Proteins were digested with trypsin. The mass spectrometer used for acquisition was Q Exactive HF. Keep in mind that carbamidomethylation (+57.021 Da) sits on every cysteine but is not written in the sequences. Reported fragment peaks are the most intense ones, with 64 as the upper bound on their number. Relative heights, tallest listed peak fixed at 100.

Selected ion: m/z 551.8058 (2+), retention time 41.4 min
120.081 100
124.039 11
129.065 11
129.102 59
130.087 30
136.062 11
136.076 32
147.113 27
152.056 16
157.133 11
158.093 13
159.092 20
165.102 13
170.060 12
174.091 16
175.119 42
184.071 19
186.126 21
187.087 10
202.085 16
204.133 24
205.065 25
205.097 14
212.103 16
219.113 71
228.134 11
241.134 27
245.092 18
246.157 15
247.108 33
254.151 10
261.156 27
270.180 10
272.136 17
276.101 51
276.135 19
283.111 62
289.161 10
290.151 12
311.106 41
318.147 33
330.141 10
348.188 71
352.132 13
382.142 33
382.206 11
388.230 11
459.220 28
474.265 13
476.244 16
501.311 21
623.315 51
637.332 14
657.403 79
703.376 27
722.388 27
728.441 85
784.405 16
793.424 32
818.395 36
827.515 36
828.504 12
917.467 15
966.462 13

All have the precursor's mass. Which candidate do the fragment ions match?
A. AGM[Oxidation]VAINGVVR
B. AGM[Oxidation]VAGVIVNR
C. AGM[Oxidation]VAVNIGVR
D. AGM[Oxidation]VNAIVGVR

Option B, AGM[Oxidation]VAGVIVNR.

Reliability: confident
Assignments:
- y7, 728.441
- y6, 657.403
- b3, 276.101
- y1, 175.119
- y8, 827.515
- int M[Oxidation]VA, 318.147
- y4, 501.311
- y2-NH3, 272.136
- b3-CH4SO, 212.103
- y1-NH3, 158.093
- int VAG, 228.134
- b5-CH4SO, 382.206
- y3, 388.230
- b2, 129.065
- y2, 289.161
- int GVI, 270.180
Probable co-eluting peptide: M[Oxidation]YAVFQSGGK (2+, m/z 552.26): y1 147.113, y2 204.133, y3 261.156, b2 311.106, y4 348.188, b3 382.142, y5 476.244, y6 623.315, y8 793.424